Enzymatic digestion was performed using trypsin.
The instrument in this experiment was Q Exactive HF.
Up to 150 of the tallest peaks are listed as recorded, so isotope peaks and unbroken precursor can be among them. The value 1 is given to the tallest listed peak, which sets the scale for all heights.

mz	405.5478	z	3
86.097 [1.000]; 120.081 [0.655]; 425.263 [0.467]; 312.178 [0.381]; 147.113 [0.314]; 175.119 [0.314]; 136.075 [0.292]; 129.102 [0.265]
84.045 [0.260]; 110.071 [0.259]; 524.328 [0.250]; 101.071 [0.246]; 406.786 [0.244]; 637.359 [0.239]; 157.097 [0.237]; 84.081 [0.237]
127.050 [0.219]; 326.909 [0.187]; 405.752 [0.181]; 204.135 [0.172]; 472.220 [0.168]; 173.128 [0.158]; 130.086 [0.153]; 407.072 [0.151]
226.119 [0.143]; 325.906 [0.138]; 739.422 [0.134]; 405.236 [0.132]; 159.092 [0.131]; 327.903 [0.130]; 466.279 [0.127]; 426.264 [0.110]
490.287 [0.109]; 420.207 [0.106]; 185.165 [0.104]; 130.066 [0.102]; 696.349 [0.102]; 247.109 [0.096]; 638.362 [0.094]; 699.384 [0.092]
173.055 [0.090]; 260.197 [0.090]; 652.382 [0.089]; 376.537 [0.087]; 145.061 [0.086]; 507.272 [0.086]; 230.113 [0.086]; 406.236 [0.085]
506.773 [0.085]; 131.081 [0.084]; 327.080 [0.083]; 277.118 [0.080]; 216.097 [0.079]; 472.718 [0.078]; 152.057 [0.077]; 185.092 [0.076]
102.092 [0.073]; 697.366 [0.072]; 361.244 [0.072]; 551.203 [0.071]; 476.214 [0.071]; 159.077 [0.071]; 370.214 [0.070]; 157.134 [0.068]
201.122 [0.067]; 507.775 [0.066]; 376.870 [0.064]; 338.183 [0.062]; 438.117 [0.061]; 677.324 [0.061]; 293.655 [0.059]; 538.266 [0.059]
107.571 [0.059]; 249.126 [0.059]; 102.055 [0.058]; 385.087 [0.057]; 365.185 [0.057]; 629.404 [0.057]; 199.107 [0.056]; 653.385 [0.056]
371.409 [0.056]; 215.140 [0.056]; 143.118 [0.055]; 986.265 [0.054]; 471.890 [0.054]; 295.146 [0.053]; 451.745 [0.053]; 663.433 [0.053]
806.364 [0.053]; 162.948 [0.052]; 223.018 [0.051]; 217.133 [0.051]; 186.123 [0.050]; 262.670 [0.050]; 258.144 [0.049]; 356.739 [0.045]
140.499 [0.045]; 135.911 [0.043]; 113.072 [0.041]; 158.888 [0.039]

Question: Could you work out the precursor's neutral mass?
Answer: It is 1213.622 Da, since (m/z − 1.00728) × 3 gives that value.

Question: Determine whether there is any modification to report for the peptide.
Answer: None to report.

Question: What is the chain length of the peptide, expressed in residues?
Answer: The peptide has 10 residues.

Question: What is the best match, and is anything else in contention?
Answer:
* SPQYSQVIHR (99%)

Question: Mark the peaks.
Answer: L/I immonium 86.097, y3 425.263, y2 312.178, y1 175.119, Y immonium 136.075, Q-NH3 immonium 84.045, H immonium 110.071, y4 524.328, Q immonium 101.071, a2 157.097, y6 739.422, y3 M+1 426.264, y5 652.382, y9³⁺ 376.537, y8-H2O²⁺ M+1 507.272, y8-H2O²⁺ 506.773, b2 185.092, b4 476.214, y6²⁺ 370.214, y8-H2O²⁺ M+2 507.775, y9³⁺ M+1 376.870, y5 M+1 653.385, y7²⁺ 451.745, y4²⁺ 262.670